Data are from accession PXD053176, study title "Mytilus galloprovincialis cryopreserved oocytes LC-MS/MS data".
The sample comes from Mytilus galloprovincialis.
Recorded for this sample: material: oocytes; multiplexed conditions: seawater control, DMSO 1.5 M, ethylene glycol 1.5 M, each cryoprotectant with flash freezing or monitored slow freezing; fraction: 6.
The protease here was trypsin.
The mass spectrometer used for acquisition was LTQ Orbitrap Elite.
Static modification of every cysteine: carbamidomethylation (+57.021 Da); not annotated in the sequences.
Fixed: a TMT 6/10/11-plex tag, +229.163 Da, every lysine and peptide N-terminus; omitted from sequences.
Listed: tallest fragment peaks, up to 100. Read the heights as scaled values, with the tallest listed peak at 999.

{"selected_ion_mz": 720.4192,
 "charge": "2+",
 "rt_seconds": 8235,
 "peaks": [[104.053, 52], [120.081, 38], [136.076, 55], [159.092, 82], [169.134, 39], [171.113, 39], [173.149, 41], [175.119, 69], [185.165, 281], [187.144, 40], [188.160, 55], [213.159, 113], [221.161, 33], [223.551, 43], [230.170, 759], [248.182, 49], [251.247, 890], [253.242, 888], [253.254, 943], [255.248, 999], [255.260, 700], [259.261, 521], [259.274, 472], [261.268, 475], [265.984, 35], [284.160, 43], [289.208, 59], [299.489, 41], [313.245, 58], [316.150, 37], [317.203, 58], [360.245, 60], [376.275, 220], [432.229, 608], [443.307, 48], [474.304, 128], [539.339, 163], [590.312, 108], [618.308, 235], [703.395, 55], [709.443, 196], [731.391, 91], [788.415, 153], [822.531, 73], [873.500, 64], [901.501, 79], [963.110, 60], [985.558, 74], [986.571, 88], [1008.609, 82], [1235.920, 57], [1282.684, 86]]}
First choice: SDWIGLYK
Estimated confidence: high
Mods: only the fixed ones
Molecular formula: C63[13C]8H108N12[15N]2O17
Precursor error: +0.9 ppm
Share of listed intensity explained: 29%
Bonds covered: 7 of 7
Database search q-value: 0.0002
Observed mass: 1438.824 Da
Order taken from the database: none
Identified fragments: 230.17 is tag ion | 432.23 is b(2)+ | 618.31 is b(3)+ | 376.28 is y(1)+ | 709.44 is y(4)+ | 539.34 is y(2)+ | 788.42 is b(5)+ | 590.31 is a(3)+ | 731.39 is b(4)+ | 1008.61 is y(6)+ | 159.09 is immonium W | 901.50 is b(6)+ | 822.53 is y(5)+ | 873.50 is a(6)+ | 289.21 is a(1)+ | 317.20 is b(1)+ | 703.40 is a(4)+ | 136.08 is immonium Y